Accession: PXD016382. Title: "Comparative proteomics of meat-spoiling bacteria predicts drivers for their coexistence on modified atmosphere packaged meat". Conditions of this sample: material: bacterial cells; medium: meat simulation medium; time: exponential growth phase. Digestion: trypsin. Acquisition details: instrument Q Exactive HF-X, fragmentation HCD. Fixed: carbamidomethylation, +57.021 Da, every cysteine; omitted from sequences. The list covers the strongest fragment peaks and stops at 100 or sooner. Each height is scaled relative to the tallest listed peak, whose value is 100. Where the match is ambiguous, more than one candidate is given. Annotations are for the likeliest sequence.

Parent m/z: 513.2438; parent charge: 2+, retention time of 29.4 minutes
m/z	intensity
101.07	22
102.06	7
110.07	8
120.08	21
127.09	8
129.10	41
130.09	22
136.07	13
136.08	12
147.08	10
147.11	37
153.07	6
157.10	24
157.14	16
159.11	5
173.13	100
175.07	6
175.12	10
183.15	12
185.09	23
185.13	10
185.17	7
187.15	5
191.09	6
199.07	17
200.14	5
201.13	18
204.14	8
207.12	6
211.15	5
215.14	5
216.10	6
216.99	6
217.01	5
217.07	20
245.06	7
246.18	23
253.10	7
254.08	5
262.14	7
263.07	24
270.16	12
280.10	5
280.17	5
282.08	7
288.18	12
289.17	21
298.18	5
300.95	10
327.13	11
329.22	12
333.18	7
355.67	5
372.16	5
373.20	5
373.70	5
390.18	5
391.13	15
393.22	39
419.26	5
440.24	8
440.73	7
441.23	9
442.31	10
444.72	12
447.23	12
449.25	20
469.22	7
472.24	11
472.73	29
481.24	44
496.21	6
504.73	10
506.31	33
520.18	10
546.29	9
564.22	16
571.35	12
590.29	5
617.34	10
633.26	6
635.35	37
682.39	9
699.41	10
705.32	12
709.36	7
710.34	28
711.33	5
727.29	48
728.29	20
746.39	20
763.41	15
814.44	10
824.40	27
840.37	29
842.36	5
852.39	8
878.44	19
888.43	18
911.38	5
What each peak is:
ion	m/z
imm(Q)	101.07
imm(E)	102.06
y1-18	129.10
y1-17	130.09
y1	147.11
b2-64	199.07
b2-18	245.06
y2	246.18
b2	263.07
b3-64	327.13
y3-64	329.22
y6-18^2+	373.20
y6-17^2+	373.70
EIM(+15.99) internal	390.18
b3	391.13
y3	393.22
y4-64	442.31
precursor-64^2+	481.24
precursor-17^2+	504.73
y4	506.31
b4	520.18
y5-64	571.35
y5-18	617.34
b5	633.26
y5	635.35
y6-64	699.41
y6-17	746.39
y6	763.41
y7-64	814.44
y7	878.44
First choice: M(+15.99)DQEIM(+15.99)VK
ID confidence: very strong
Other possibilities: nothing close
Modifications: oxidation on M1 and oxidation on M6 | Chemical formula: C41H72N10O16S2 | Precursor error: +15.7 ppm | Backbone bonds with an ion: 7 of 7 | Organism: Brochothrix thermosphacta | Neutral mass: 1024.473 Da